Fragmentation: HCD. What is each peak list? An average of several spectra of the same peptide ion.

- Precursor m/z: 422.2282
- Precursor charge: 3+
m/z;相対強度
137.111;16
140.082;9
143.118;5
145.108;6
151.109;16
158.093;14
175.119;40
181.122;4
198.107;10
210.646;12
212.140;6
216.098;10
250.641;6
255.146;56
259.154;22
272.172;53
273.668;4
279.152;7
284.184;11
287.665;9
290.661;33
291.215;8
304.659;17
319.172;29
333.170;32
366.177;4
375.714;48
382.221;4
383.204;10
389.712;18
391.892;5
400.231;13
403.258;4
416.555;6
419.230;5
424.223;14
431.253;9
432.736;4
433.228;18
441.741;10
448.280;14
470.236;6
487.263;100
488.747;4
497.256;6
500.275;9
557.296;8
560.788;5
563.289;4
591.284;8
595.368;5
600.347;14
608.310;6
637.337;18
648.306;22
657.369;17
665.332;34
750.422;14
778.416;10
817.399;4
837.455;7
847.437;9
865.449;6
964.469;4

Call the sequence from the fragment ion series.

The precursor m/z of 422.2282 at charge 3+ translates to a neutral mass of 1263.663 Da.

Start at 19.018 (water plus a proton) and follow the y series from the C-terminus:
y1 175.119: +156.101 = R
y2 272.172: +97.053 = P
y3 400.231: +128.059 = Q
y4 487.263: +87.032 = S
y5 600.347: +113.084 = L/I
y6 657.369: +57.022 = G
y? 817.399: +160.030 = a mass that would fit C + G
y? 964.469: +147.070 = F
What is left from the last y ion to MH+: 300.20 = R with the terminal +144.10

The b series is read from the N-terminus and starts from a proton (1.007):
b2 448.280: +447.273 = a mass that would fit F + R, after taking off the terminal +144.10
b? 608.310: +160.030 = a mass that would fit C + G
b? 665.332: +57.022 = G
b? 778.416: +113.084 = L/I
b? 865.449: +87.033 = S
Gap from the last b ion to MH+ - H2O: 381.21 = a gap, not read here

These singly charged ions give only part of the sequence: [iTRAQ4plex]-RF{160.030}GLSQPR. L is written for L/I.

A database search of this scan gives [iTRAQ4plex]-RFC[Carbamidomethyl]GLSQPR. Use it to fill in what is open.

160.030 Da is C[Carbamidomethyl], whose residues add up to 160.031.
Calculated mass 1263.663 Da; observed 1263.663 Da.

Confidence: almost certain, 99%
Fragment annotation: 145.108 is whole tag, 151.109 is b1++, 158.093 is y1-NH3+, 175.119 is y1+, 216.098 is internal SQ, 255.146 is y2-NH3+, 272.172 is y2+, 304.659 is b3++, 333.170 is b4++, 382.221 is y3-H2O+, 383.204 is y3-NH3+, 389.712 is b5++, 400.231 is y3+, 416.555 is parent-NH3+++, 424.223 is b6-H2O++, 431.253 is b2-NH3+, 433.228 is b6++, 448.280 is b2+, 470.236 is y4-NH3+, 487.263 is y4+, 488.747 is b7-NH3++, 497.256 is b7++, 591.284 is b3-NH3+, 600.347 is y5+, 608.310 is b3+, 637.337 is a4+, 648.306 is b4-NH3+, 657.369 is y6+, 665.332 is b4+, 750.422 is a5+, 778.416 is b5+, 817.399 is y7+, 837.455 is a6+, 847.437 is b6-H2O+, 865.449 is b6+, 964.469 is y8+